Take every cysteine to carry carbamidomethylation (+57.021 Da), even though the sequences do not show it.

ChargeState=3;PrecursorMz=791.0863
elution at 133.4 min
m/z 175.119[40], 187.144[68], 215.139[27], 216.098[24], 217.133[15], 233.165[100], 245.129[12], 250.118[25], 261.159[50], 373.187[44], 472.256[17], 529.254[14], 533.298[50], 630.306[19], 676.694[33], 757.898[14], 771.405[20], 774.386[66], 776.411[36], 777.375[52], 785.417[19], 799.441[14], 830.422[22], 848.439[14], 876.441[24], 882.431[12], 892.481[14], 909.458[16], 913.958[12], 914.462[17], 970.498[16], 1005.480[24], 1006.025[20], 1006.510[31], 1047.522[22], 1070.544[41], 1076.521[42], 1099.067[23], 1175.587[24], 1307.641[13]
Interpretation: TIEALMDRGAIVRDLENLGER, probability 0.90
Modifications: none
Neutral mass: 2370.237 Da
Residues the ladder does not order: T1-I2, A4-D7, R8-D14, L15-E16, N17-L18, G19-E20
Assigned peaks:
- y1+, 175.119
- y14++, 799.441
- y18+++, 676.694
- b2+, 215.139
- b14++, 771.405
- b16++, 892.481
- b18++, 1006.025
- b20++, 1099.067
- y15-NH3++, 848.439
- y16-NH3++, 913.958
- y17-NH3++, 970.498
- y19-NH3++, 1070.544
- a2+, 187.144
- prec-NH3+++, 785.417
- y16-NH3++ iso1, 914.462

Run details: The study's record names Homo sapiens and Mus musculus. Peptides were produced with trypsin as the protease. Instrument | Q Exactive.